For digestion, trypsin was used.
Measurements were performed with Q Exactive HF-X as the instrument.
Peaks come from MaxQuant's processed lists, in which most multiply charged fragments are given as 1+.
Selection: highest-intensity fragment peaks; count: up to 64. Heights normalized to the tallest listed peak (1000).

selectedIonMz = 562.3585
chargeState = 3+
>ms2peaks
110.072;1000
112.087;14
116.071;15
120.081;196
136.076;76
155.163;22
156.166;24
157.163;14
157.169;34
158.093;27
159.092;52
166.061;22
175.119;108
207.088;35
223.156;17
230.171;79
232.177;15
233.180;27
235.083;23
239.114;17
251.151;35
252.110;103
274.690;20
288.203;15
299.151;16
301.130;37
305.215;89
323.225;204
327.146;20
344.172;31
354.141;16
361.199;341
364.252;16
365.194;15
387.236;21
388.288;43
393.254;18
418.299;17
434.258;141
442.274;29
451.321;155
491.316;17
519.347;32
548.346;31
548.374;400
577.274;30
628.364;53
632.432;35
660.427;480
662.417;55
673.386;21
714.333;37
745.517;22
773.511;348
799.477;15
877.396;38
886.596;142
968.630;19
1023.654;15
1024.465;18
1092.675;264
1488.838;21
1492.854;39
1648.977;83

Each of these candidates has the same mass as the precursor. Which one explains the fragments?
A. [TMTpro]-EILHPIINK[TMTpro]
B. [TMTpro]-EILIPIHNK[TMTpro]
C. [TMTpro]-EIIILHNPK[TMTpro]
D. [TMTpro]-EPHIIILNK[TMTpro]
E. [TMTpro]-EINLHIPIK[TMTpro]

C, that is, [TMTpro]-EIIILHNPK[TMTpro]. Compare the matched b and y ions: 3 for A, 4 for B, 10 for C, 2 for D and 2 for E.

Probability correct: 99%
Annotated peaks:
ion	m/z
y1	451.321
y2	548.374
y2++	274.690
y3	662.417
y4	799.477
b1	434.258
b3	660.427
b4	773.511
b5	886.596
b6	1023.654
a2	519.347
a3	632.432
a4	745.517
internal LH-CO	223.156
internal LH	251.151
internal HN	252.110
internal LHN	365.194
immonium H	110.072
tag ion	305.215